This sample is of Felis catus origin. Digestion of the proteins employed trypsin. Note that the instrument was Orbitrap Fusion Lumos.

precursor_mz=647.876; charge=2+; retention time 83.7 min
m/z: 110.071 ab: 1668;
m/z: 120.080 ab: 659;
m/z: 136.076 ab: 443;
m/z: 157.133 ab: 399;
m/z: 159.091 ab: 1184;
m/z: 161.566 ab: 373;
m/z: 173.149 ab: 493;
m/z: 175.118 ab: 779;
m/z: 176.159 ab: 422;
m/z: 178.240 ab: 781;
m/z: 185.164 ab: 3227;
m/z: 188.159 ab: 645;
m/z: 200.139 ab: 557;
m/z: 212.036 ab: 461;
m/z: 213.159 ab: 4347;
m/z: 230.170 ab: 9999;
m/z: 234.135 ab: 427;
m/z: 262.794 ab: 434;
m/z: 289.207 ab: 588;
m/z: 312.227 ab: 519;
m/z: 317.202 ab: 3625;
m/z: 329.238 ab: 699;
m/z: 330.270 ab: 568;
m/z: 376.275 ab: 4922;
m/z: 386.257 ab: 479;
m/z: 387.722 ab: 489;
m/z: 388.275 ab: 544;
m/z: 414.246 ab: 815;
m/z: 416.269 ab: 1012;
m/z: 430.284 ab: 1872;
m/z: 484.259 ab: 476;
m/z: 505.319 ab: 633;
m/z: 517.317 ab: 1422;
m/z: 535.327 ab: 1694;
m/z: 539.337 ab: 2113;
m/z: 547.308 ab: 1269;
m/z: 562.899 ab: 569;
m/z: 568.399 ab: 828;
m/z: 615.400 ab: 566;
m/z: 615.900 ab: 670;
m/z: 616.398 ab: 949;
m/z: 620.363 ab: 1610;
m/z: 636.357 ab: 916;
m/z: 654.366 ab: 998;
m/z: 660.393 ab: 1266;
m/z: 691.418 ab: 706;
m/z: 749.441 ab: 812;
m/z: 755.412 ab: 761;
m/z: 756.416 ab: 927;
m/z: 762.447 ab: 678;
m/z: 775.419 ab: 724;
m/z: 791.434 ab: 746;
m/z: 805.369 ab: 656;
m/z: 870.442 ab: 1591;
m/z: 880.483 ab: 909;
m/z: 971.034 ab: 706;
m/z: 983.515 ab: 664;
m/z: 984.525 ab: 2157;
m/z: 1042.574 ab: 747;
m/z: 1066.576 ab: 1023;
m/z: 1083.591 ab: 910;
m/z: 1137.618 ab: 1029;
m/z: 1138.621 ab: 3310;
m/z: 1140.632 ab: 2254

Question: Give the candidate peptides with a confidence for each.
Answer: VLVLDTDYK(tmt), 99%

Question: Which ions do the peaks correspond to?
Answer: 136.076: immonium Y; 185.164: a2; 213.159: b2; 230.170: tag ion; 312.227: b3; 376.275: y1; 539.337: y2; 636.357: y3-18; 654.366: y3; 755.412: y4; 756.416: b7; 870.442: y5; 983.515: y6

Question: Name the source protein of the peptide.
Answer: Beta-lactoglobulin (LGB, P02754, Bos taurus), residues 108 to 116.